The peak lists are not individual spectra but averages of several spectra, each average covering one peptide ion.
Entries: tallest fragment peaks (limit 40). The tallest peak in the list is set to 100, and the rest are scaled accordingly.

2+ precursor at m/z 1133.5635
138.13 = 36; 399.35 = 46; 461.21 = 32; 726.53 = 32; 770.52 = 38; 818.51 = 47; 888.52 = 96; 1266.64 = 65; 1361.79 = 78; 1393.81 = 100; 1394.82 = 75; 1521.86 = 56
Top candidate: LADLVEQHTEELAALDGADAGK
Conf.: toss-up
Peaks accounted for: 461.21: y(5), 888.52: y(10)

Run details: Biological source: Zea mays. Fragmentation was carried out by HCD. Fragment tolerance: 0.5 m/z.